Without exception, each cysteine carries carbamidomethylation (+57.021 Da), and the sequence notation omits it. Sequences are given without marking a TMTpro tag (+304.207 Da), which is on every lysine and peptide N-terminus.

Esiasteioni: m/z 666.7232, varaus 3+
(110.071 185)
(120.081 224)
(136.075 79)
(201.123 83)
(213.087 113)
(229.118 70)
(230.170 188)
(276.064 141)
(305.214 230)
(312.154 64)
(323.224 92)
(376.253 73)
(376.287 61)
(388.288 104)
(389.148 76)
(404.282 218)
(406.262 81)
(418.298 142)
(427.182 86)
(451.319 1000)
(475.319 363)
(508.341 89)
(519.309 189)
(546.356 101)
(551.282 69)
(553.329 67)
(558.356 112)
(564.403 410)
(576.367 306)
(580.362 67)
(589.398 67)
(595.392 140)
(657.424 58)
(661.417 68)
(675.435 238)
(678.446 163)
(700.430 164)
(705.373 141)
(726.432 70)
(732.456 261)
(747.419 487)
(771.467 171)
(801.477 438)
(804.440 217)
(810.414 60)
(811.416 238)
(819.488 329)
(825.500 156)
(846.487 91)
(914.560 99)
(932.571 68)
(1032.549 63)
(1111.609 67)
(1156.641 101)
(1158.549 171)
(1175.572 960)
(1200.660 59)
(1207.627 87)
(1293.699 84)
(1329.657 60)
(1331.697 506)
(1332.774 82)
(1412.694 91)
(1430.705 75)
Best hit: VATVGSICDLNLK
Probability: 99%
Modified residues: only the fixed ones | Precursor error: +0.1 ppm | Intensity explained: 41% | Protein: Filamin-B (Flnb, Q80X90) | Position in protein: 2108-2120 | Cleavage: one end was not made by the enzyme | Order not shown by the fragments: C8-D9
Peak annotations:
(110.071 185) "n/a"
(120.081 224) "n/a"
(136.075 79) "n/a"
(201.123 83) "n/a"
(213.087 113) "n/a"
(229.118 70) "n/a"
(230.170 188) "n/a"
(276.064 141) "n/a"
(305.214 230) "cleaved tag"
(312.154 64) "n/a"
(323.224 92) "n/a"
(376.253 73) "n/a"
(376.287 61) "a1"
(388.288 104) "n/a"
(389.148 76) "internal-ICD"
(404.282 218) "b1"
(406.262 81) "n/a"
(418.298 142) "n/a"
(427.182 86) "n/a"
(451.319 1000) "y1"
(475.319 363) "b2"
(508.341 89) "n/a"
(519.309 189) "n/a"
(546.356 101) "n/a"
(551.282 69) "n/a"
(553.329 67) "n/a"
(558.356 112) "b3-H2O"
(564.403 410) "y2"
(576.367 306) "b3"
(580.362 67) "n/a"
(589.398 67) "n/a"
(595.392 140) "n/a"
(657.424 58) "b4-H2O"
(661.417 68) "y3-NH3"
(675.435 238) "b4"
(678.446 163) "y3"
(700.430 164) "n/a"
(705.373 141) "n/a"
(726.432 70) "n/a"
(732.456 261) "b5"
(747.419 487) "n/a"
(771.467 171) "n/a"
(801.477 438) "b6-H2O"
(804.440 217) "n/a"
(810.414 60) "n/a"
(811.416 238) "n/a"
(819.488 329) "b6"
(825.500 156) "n/a"
(846.487 91) "n/a"
(914.560 99) "b7-H2O"
(932.571 68) "b7"
(1032.549 63) "n/a"
(1111.609 67) "n/a"
(1156.641 101) "n/a"
(1158.549 171) "n/a"
(1175.572 960) "n/a"
(1200.660 59) "n/a"
(1207.627 87) "b9"
(1293.699 84) "n/a"
(1329.657 60) "n/a"
(1331.697 506) "n/a"
(1332.774 82) "n/a"
(1412.694 91) "n/a"
(1430.705 75) "n/a"

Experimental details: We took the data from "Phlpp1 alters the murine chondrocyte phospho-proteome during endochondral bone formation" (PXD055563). Species of origin: Mus musculus. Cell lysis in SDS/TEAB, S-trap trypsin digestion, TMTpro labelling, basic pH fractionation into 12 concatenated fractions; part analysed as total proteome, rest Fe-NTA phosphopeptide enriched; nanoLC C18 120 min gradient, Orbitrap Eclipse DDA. Recorded for this sample: material: chondrocytes; extract: total protein (unenriched); fraction: 01. Cleavage enzyme: trypsin.